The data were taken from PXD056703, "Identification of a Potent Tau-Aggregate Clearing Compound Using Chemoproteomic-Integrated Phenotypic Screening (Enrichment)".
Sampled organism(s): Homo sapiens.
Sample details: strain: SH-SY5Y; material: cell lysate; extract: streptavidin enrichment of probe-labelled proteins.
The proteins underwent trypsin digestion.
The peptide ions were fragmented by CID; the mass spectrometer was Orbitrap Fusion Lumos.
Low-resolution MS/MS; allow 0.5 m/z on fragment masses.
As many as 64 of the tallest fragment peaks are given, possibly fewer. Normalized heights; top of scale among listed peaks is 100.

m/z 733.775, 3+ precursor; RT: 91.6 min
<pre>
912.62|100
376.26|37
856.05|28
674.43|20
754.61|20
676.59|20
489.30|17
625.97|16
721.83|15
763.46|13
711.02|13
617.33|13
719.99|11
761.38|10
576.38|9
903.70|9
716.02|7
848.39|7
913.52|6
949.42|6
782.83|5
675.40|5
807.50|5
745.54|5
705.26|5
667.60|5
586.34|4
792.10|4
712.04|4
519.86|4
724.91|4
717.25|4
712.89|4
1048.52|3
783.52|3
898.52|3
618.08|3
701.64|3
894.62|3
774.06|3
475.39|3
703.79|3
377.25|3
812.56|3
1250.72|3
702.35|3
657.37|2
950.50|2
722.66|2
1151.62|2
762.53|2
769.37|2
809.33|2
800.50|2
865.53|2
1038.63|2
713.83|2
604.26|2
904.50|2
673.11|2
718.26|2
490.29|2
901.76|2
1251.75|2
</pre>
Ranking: {"DLK(tmt)PQNILVTSSGQIK(tmt)": 0.99}
Chemical formula: C92[13C]8H173N23[15N]2O29
Explained intensity: 77%
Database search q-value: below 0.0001
Protein: Cyclin-dependent kinase 6 (CDK6, Q00534)
Position in protein: 145-160
Residues whose order the peaks leave open: D1-K3, P4-I7
Fragment matches: {"376.26": "y1 +K(tmt)", "489.30": "y2 +I", "617.33": "y3 +Q", "674.43": "y4 +G", "761.38": "y5 +S", "848.39": "y6 +S", "949.42": "y7 +T", "1048.52": "y8 +V", "807.50": "y13^2", "586.34": "b3 +DLK(tmt)", "1038.63": "b7", "519.86": "b7^2", "1151.62": "b8 +L", "576.38": "b8^2", "1250.72": "b9 +V", "625.97": "b9^2", "676.59": "b10^2 +T", "719.99": "b11^2 +S", "763.46": "b12^2 +S", "792.10": "b13^2 +G", "856.05": "b14^2 +Q", "912.62": "b15^2 +I", "657.37": "y4-NH3", "711.02": "b11-H2O^2", "754.61": "b12-H2O^2", "903.70": "b15-H2O^2", "377.25": "y1 13C", "490.29": "y2 13C", "675.40": "y4 13C", "762.53": "y5 13C", "950.50": "y7 13C", "1251.75": "b9 13C"}